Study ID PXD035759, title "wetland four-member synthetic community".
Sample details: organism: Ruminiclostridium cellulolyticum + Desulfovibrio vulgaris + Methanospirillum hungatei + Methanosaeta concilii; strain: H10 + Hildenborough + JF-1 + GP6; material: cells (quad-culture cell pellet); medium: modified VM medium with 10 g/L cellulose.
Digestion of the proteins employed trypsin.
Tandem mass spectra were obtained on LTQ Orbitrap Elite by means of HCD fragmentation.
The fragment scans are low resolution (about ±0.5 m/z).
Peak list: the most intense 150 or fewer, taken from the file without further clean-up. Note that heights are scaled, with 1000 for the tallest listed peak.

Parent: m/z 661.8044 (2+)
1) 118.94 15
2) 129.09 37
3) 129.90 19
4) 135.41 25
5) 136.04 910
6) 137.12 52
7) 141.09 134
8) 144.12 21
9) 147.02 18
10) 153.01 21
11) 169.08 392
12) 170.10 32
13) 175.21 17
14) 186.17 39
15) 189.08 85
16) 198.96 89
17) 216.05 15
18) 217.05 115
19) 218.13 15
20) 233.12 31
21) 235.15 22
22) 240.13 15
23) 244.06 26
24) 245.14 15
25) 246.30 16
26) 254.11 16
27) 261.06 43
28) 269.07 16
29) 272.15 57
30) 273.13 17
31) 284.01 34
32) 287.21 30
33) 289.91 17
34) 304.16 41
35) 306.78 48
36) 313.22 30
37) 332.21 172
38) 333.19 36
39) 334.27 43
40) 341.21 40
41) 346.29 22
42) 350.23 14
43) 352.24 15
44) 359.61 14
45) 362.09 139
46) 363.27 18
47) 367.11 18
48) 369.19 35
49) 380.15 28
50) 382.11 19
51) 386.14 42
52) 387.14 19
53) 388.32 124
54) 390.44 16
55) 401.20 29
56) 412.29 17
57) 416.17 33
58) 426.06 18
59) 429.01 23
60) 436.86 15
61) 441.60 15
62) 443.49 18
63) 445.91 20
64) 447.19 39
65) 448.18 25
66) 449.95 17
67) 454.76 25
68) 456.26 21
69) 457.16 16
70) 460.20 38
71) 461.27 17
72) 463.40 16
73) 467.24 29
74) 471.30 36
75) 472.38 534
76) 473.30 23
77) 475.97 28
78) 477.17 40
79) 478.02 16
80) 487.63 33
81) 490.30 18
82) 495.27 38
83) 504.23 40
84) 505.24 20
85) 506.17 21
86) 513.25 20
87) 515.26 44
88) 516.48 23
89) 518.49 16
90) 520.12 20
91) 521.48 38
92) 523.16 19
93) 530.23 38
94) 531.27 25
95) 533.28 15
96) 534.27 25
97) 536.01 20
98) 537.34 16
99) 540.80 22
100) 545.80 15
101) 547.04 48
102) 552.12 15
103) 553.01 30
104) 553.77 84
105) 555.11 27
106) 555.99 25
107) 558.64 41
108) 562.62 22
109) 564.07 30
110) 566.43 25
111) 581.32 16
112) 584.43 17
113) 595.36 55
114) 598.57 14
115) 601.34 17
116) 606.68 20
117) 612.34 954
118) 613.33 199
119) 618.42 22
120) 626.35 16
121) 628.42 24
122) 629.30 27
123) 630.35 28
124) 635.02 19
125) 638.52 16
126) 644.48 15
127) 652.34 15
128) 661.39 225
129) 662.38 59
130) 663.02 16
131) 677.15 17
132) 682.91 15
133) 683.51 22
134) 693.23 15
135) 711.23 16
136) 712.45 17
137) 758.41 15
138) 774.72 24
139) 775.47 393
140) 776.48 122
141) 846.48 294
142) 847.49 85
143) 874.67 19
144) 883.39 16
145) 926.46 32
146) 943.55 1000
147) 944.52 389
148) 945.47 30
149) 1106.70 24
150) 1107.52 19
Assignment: DTYPAYPENPR (confident, 99%)
Modified residues: none
Chemical formula: C59H83N15O20
Calculated monoisotopic mass: 1321.5939 Da
Error: +0.3 ppm
Share of listed intensity explained: 59%
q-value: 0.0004
Source protein: Uncharacterized protein (Ccel_1397, B8I1F3)
Position in protein: 88-98
Measured neutral mass: 1321.594 Da
Annotation:
136.04	Y immonium
189.08	a2
217.05	b2
272.15	y2
362.09	b3-H2O
363.27	b3-H2O isotope
369.19	y3-NH3
380.15	b3
388.32	y6 2+
472.38	y8 2+
477.17	b4
478.02	b4 isotope
515.26	y4
530.23	b5-H2O
553.77	y9 2+
612.34	y5
613.33	y5 isotope
775.47	y6
776.48	y6 isotope
846.48	y7
847.49	y7 isotope
926.46	y8-NH3
943.55	y8
944.52	y8 isotope